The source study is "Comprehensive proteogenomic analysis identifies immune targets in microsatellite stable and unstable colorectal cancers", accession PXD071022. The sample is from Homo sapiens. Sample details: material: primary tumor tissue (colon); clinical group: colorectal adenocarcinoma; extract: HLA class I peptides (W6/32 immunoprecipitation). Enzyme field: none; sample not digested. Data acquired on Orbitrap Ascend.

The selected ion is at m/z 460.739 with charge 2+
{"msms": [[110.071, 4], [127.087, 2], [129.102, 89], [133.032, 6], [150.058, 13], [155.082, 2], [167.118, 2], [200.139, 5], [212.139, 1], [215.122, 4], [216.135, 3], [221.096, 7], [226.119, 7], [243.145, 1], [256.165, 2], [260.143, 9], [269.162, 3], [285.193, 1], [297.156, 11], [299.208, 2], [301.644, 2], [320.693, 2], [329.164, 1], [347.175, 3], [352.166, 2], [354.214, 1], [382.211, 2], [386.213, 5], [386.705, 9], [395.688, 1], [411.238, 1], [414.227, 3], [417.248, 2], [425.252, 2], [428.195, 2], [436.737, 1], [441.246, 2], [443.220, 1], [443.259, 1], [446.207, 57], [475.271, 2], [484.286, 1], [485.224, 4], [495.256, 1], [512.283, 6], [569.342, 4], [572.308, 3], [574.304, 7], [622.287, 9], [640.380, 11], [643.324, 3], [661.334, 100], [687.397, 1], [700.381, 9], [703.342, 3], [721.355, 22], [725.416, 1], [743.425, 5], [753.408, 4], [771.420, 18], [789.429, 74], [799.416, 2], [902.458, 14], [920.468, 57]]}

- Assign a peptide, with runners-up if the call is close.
  1. MKSKPGAAM - 99%

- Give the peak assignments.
  150.058 = y1; 221.096 = y2; 446.207 = y5; 574.304 = y6; 661.334 = y7; 789.429 = y8; 260.143 = b2; 347.175 = b3; 475.271 = b4; 700.381 = b7; 771.420 = b8; 386.213 = b8++; 643.324 = y7-H2O; 386.705 = y8-NH3++; 329.164 = b3-H2O; 753.408 = b8-H2O; 743.425 = a8; 920.468 = precursor; 127.087 = int(PG-CO); 155.082 = int(PG); 216.135 = int(KS); 226.119 = int(PGA); 297.156 = int(PGAA); 354.214 = int(KPGA)